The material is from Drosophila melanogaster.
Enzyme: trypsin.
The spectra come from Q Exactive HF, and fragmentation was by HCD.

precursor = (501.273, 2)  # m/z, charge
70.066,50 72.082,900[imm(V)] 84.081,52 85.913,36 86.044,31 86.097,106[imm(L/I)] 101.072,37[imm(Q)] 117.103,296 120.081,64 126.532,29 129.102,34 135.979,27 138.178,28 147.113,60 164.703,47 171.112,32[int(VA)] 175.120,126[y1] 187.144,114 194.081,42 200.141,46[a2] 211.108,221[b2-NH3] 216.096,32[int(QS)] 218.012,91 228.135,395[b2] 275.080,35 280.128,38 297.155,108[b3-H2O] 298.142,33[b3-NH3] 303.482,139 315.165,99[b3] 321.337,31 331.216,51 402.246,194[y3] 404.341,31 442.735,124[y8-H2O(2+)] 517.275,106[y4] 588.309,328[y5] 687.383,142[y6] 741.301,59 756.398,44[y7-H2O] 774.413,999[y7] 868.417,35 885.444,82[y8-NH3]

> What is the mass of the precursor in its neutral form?
Applying (m/z − 1.00728) × 2 yields 1000.531 Da.

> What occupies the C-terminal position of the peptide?
R = arginine.

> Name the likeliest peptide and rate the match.
1. VQSVADLNR (0.99)

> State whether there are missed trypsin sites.
Zero missed sites.

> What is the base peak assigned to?
m/z 774.413 is labelled y7, which refers to the last 7 residues (SVADLNR), charge 1+.